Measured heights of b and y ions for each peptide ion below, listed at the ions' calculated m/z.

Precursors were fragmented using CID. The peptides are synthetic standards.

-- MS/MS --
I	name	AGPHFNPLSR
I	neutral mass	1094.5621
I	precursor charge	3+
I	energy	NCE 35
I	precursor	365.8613
# Peak m/z|rel. int.|Annotation
129.066|4|b2
175.119|1|y1
236.648|100|y4++
262.151|69|y2
293.669|1|y5++
312.648|8|b6++
375.235|15|y3
417.716|18|b8++
435.733|2|y7++
461.233|8|b9++
472.288|34|y4
484.259|76|y8++
510.246|2|b5
512.770|10|y9++
624.289|27|b6

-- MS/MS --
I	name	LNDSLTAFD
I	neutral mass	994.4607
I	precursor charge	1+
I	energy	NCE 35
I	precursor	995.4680
# Peak m/z|rel. int.|Annotation
343.161|2|b3
430.193|3|b4
453.198|5|y4
543.277|13|b5
566.282|7|y5
644.325|20|b6
653.314|8|y6
715.362|67|b7
768.341|4|y7
862.430|100|b8
882.384|6|y8

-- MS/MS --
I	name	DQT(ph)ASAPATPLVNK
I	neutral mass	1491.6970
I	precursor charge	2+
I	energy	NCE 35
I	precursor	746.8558
# Peak m/z|rel. int.|Annotation
244.093|6|b2
261.156|6|y2
360.224|3|y3
371.727|8|y7++
420.253|3|y8++
425.107|7|b3
455.771|4|y9++
473.308|3|y4
496.144|15|b4
499.287|4|y10++
534.806|4|y11++
570.361|40|y5
583.176|29|b5
625.313|9|y12++
654.213|18|b6
671.409|40|y6
689.342|42|y13++
822.303|4|b8
839.499|100|y8
910.536|45|y9
923.351|10|b9
997.568|51|y10
1020.403|1|b10
1068.605|11|y11
1133.487|3|b11
1232.556|7|b12
1249.619|11|y12
1346.599|5|b13